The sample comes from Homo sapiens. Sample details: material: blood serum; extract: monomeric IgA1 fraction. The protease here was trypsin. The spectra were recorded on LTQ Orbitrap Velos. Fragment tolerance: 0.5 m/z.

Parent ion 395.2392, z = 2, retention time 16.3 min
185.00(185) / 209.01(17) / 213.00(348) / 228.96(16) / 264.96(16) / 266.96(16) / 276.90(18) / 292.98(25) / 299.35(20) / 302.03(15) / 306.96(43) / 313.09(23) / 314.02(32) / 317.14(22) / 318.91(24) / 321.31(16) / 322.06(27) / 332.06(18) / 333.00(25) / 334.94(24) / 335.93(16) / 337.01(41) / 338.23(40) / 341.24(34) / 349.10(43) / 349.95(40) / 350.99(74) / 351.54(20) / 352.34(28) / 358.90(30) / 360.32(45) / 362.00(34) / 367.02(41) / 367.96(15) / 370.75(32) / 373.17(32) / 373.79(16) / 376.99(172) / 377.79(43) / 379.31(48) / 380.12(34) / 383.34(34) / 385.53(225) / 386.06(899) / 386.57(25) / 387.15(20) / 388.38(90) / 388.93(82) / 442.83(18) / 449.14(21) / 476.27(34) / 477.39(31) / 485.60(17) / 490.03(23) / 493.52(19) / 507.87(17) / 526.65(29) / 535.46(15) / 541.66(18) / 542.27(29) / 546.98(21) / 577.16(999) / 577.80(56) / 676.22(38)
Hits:
#1 LVTDLTK	60%
#2 none of these	40%
Measured neutral mass: 788.464 Da
Peak labels:
577.16 → y5
386.06 → precursor-H2O²⁺
213.00 → b2
185.00 → a2
676.22 → y6
314.02 → b3
542.27 → b5